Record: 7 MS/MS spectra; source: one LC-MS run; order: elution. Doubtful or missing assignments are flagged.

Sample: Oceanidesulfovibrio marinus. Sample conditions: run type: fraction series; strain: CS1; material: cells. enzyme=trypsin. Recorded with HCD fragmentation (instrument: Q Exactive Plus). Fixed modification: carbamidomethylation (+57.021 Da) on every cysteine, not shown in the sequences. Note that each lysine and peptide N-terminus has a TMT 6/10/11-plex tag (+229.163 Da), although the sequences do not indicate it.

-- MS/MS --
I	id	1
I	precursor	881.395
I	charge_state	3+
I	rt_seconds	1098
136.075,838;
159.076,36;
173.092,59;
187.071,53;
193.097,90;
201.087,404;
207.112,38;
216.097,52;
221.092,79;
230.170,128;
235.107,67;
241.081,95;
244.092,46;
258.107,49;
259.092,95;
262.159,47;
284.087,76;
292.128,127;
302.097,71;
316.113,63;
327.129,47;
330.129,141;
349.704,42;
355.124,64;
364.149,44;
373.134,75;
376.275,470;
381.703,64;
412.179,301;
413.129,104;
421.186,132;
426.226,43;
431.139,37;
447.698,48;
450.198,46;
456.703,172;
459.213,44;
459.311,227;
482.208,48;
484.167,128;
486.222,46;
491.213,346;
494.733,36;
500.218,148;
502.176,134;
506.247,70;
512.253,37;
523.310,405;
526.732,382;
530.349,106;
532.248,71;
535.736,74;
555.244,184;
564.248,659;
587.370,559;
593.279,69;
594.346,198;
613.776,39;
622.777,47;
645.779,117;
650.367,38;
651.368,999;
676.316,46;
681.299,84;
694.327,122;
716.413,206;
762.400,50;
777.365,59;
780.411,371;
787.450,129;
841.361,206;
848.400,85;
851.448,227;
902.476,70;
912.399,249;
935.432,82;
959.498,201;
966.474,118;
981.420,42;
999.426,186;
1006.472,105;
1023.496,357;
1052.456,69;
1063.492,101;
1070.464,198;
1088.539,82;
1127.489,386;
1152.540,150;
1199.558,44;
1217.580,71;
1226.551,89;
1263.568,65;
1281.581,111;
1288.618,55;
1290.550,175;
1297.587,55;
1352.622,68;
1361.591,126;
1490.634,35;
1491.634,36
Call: M[+31.9898]ESTMASAGYAEEGDAEGAM[+15.9949]K (0.50); or MESTM[+31.9898]ASAGYAEEGDAEGAM[+15.9949]K (0.35)
Too few site-determining ions to place the modification firmly.
Measured neutral mass: 2641.163 Da
Peak identities (best match): immonium Y at 136.075, int. AS at 159.076, int. AE-CO at 173.092, int. EG at 187.071, int. GY-CO at 193.097, int. AE at 201.087, int. YA-CO at 207.112, int. SAG at 216.097, int. GY at 221.092, tag ion at 230.170, int. YA at 235.107, int. EE-H2O at 241.081, int. GDA at 244.092, int. AEG at 258.107, int. EE at 259.092, y2++ at 262.159, int. EGD-H2O at 284.087, int. AGY at 292.128, int. EGD at 302.097, int. EEG at 316.113, int. AEE at 330.129, int. YAE at 364.149, int. EGDA at 373.134, y1+ at 376.275, y5-H2O++ at 381.703, y6++ at 426.226, int. EEGD at 431.139, y2-CH4SO+ at 459.311, y8++ at 512.253, y2+ at 523.310, y3-CH4SO+ at 530.349, y4-CH4SO+ at 587.370, y3+ at 594.346, y4+ at 651.368, y5-CH4SO+ at 716.413, y5-H2O+ at 762.400, y5+ at 780.411, y6-CH4SO+ at 787.450, b5+ at 841.361, y6+ at 851.448, y7-CH4SO+ at 902.476, b6+ at 912.399, y8-CH4SO+ at 959.498, y7+ at 966.474, b7-H2O+ at 981.420, b7+ at 999.426, y8-NH3+ at 1006.472, y8+ at 1023.496, b8-H2O+ at 1052.456, b8+ at 1070.464, y9-CH4SO+ at 1088.539, b9+ at 1127.489, y9+ at 1152.540, y10-CH4SO+ at 1217.580, y10-H2O+ at 1263.568, y10+ at 1281.581, y11-CH4SO+ at 1288.618, b10+ at 1290.550, y11+ at 1352.622, b11+ at 1361.591, b12+ at 1490.634, b12+ isotope at 1491.634

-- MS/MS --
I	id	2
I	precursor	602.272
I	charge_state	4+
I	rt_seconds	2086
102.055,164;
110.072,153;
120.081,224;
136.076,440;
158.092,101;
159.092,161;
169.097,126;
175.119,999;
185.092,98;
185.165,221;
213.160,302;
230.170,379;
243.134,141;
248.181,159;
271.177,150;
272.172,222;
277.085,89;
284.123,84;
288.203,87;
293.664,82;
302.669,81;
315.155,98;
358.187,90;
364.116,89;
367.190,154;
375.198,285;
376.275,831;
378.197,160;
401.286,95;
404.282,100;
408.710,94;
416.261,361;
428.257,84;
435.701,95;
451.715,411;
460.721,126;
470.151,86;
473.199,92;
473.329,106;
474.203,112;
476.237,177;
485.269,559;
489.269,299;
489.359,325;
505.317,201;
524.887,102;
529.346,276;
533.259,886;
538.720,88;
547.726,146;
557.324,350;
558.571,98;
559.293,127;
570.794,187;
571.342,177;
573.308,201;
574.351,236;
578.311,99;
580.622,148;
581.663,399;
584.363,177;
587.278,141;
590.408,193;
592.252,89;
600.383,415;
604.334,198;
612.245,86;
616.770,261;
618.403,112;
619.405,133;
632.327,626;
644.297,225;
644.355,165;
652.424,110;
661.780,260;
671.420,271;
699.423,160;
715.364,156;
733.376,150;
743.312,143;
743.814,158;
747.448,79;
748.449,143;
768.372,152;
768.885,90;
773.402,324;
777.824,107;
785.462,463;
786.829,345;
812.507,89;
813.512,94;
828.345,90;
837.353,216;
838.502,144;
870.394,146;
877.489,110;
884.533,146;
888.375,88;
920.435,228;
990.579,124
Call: MDGVTTSYVESVPEGPDAER plus a calcium ion in place of two protons (+37.947 Da), site not determined (0.90)
Protein's organism: Oceanidesulfovibrio marinus
Measured neutral mass: 2405.059 Da
Peak identities: immonium E at 102.055, immonium Y at 136.076, y1-NH3+ at 158.092, y1+ at 175.119, tag ion at 230.170, int. PEG at 284.123, y3+ at 375.198, y8++ at 435.701, y4-NH3+ at 473.199, b2+ at 476.237, b3+ at 533.259, y5+ at 587.278, a4+ at 604.334, y11++ at 612.245, b4+ at 632.327, y6+ at 644.297, y12++ at 661.780, b5-H2O+ at 715.364, b5+ at 733.376, y13++ at 743.312, y13++ isotope at 743.814, y14-H2O++ at 777.824, y14++ at 786.829, y15-H2O++ at 828.345, y15++ at 837.353, y8+ at 870.394

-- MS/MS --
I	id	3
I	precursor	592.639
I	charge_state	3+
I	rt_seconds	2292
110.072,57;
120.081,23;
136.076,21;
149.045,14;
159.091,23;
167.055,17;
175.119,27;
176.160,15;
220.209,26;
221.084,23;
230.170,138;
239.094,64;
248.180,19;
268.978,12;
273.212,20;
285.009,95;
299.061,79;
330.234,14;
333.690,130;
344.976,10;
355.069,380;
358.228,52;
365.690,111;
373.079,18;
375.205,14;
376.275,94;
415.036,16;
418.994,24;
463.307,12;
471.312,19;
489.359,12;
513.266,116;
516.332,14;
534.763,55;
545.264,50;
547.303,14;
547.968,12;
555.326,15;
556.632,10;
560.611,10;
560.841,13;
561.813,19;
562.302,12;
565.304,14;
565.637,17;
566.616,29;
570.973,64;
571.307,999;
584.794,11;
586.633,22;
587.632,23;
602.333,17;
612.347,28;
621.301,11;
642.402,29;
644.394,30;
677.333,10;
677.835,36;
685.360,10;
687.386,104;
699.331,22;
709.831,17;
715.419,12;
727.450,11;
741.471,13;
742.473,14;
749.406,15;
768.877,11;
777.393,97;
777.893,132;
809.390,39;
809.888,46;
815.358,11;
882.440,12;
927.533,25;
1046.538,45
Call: no reliable match
Measured neutral mass: 1774.895 Da

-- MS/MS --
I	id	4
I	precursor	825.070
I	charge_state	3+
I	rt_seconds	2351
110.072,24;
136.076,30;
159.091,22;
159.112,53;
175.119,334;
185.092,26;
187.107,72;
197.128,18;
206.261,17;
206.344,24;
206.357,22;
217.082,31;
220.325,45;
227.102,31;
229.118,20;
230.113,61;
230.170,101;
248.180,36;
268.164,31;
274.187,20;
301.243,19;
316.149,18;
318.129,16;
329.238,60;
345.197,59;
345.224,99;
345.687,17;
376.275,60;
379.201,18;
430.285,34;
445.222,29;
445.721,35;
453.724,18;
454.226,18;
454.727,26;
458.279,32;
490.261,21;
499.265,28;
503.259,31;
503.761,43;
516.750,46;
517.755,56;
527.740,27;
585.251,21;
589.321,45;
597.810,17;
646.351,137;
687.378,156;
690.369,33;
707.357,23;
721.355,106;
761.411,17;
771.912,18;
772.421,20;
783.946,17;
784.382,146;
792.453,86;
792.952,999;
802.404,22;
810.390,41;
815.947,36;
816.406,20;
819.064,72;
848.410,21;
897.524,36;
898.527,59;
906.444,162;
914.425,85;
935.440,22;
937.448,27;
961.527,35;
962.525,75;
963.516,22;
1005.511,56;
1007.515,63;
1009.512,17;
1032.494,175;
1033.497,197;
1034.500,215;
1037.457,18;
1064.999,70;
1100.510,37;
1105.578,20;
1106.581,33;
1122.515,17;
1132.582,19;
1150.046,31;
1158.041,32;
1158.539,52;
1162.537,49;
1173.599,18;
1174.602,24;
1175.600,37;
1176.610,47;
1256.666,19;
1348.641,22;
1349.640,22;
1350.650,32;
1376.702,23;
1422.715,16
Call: DIMTTDVVSVEPSSDTAEAVR with a sodium ion in place of a proton (+21.982 Da); the site is not settled (0.90)
Protein's organism: Oceanidesulfovibrio marinus
Measured neutral mass: 2472.188 Da
Peak identities: y1+ at 175.119, tag ion at 230.170, y2+ at 274.187, int. TDV at 316.149, int. TTD at 318.129, b1+ at 345.197, y3+ at 345.224, a2+ at 430.285, b2+ at 458.279, y10++ at 516.750, b3+ at 589.321, y6+ at 646.351, b4+ at 690.369, y15++ at 784.382, parent-H2O+++ at 819.064, y8+ at 848.410, b6+ at 906.444, y9+ at 935.440, b7+ at 1005.511, y10+ at 1032.494, y10+ isotope at 1033.497, y10+ 2nd isotope at 1034.500, y20++ at 1064.999, b9-H2O+ at 1173.599, b9-H2O+ isotope at 1174.602

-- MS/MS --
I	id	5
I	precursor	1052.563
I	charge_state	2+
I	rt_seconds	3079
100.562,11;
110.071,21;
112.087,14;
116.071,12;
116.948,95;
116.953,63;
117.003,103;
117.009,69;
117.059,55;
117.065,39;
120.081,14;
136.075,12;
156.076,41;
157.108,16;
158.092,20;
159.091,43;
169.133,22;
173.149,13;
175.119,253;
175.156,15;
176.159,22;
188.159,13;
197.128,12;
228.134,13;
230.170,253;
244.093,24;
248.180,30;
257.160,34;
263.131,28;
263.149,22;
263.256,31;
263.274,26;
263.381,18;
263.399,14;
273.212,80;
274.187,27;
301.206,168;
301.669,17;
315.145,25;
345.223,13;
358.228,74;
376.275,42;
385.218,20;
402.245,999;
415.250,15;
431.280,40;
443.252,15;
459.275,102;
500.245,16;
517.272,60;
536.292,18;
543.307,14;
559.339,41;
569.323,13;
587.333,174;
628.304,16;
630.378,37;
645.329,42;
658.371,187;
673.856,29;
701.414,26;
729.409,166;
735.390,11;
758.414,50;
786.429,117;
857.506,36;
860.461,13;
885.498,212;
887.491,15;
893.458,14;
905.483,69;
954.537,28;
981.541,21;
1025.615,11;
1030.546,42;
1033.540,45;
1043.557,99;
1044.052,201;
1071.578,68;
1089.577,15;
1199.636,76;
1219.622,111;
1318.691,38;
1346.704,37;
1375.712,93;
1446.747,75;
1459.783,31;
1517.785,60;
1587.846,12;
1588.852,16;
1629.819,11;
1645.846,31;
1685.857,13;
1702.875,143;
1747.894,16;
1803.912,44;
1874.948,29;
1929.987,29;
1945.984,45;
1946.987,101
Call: AGTQAAGVWQFLQDGAVR (0.99)
Chemical formula: C91[13C]4H147N26[15N]O27
Calculated monoisotopic mass: 2103.1064 Da
Bond coverage: 17 of 17
Protein's organism: Oceanidesulfovibrio marinus
Measured neutral mass: 2103.111 Da
Cleavage: one end was not made by the enzyme
Peak identities: immonium R-NH3 at 112.087, immonium F at 120.081, y1-H2O+ at 157.108, y1-NH3+ at 158.092, immonium W at 159.091, y1+ at 175.119, int. AGV at 228.134, tag ion at 230.170, int. QD at 244.093, y2-NH3+ at 257.160, a1+ at 273.212, y2+ at 274.187, b1+ at 301.206, int. WQ at 315.145, y3+ at 345.223, b2+ at 358.228, y4-NH3+ at 385.218, y4+ at 402.245, a3+ at 431.280, b3+ at 459.275, y5-NH3+ at 500.245, y5+ at 517.272, a4+ at 559.339, b4-H2O+ at 569.323, b4+ at 587.333, y6-NH3+ at 628.304, a5+ at 630.378, y6+ at 645.329, b5+ at 658.371, a6+ at 701.414, b6+ at 729.409, y7+ at 758.414, b7+ at 786.429, a8+ at 857.506, b8+ at 885.498, y17-H2O++ at 893.458, y8+ at 905.483, y9+ at 1033.540, parent-H2O++ at 1043.557, parent-NH3++ at 1044.052, b9+ at 1071.578, b10+ at 1199.636, y10+ at 1219.622, y11+ at 1318.691, b11+ at 1346.704, y12+ at 1375.712, y13+ at 1446.747, b12+ at 1459.783, y14+ at 1517.785, b13+ at 1587.846, b13+ isotope at 1588.852, y15+ at 1645.846, b14-NH3+ at 1685.857, b14+ at 1702.875, y17+ at 1803.912, b17+ at 1929.987

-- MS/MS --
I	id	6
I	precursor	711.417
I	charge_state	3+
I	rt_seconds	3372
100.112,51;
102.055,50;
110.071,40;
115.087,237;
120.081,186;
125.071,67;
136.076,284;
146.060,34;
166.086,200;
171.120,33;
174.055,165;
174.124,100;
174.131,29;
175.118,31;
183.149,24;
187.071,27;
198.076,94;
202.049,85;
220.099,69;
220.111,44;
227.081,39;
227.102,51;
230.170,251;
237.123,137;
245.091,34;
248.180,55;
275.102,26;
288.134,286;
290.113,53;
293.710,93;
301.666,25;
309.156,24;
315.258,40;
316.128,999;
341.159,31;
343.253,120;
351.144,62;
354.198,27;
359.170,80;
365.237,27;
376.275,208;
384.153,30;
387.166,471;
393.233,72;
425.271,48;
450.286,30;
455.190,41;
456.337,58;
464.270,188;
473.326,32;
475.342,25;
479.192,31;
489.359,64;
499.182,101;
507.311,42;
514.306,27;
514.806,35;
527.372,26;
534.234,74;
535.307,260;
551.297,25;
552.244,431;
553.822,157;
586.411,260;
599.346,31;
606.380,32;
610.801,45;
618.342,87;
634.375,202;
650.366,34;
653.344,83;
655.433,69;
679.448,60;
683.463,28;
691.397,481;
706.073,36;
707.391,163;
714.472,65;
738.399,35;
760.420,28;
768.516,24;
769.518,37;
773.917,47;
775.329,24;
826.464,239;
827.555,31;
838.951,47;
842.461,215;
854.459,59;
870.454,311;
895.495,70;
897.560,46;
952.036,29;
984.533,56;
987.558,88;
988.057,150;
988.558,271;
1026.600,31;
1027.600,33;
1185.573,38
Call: LLAQIEEAGELGAPLK plus a sodium ion in place of a proton (+21.982 Da), site not determined (0.40)
Measured neutral mass: 2131.229 Da
Peak identities: immonium E at 102.055, tag ion at 230.170, y3++ at 293.710, a1+ at 315.258, b1+ at 343.253, y1+ at 376.275, b2+ at 456.337, y2+ at 489.359, b3+ at 527.372, y9++ at 553.822, y3+ at 586.411, y10++ at 618.342, b4+ at 655.433, y5+ at 714.472, b5+ at 768.516, y6+ at 827.555, y14++ at 838.951, y15++ at 895.495, b6+ at 897.560, b7+ at 1026.600, b7+ isotope at 1027.600

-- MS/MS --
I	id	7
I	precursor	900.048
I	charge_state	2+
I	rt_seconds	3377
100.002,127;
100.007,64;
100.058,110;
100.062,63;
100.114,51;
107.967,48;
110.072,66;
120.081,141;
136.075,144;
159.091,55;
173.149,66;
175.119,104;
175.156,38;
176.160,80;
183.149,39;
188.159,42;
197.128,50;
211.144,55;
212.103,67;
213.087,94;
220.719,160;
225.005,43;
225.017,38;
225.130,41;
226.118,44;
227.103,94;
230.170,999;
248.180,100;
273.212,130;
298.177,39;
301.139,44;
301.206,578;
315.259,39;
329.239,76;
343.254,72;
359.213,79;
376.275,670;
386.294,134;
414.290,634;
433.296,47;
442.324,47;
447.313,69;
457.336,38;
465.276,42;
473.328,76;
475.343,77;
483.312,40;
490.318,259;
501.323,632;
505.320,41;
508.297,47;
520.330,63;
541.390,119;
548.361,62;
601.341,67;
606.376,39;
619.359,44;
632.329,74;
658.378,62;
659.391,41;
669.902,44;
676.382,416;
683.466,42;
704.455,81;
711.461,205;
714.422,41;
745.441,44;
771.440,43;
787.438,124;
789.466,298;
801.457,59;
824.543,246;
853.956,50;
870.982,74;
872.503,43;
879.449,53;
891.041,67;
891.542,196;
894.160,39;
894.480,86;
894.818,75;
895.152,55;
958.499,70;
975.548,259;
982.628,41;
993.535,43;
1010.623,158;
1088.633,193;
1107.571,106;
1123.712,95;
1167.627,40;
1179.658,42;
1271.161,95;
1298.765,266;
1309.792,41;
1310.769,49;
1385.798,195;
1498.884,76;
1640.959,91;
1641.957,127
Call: AISPILWLGENK (0.99)
Chemical formula: C79[13C]8H141N17[15N]2O21
Calculated monoisotopic mass: 1798.0759 Da
Bond coverage: 10 of 11
Measured neutral mass: 1798.081 Da
Cleavage: one end was not made by the enzyme
Peak identities: immonium W at 159.091, int. PI-CO at 183.149, int. PI at 211.144, tag ion at 230.170, a1+ at 273.212, int. ISP at 298.177, b1+ at 301.206, y1+ at 376.275, a2+ at 386.294, b2+ at 414.290, a3+ at 473.328, b3-H2O+ at 483.312, y2+ at 490.318, b3+ at 501.323, y3+ at 619.359, y4-H2O+ at 658.378, y4+ at 676.382, a5+ at 683.466, b5+ at 711.461, y5+ at 789.466, b6+ at 824.543, parent-H2O++ at 891.041, y6+ at 975.548, a7+ at 982.628, b7+ at 1010.623, y7+ at 1088.633, b8+ at 1123.712, y9+ at 1298.765, y10+ at 1385.798, y11+ at 1498.884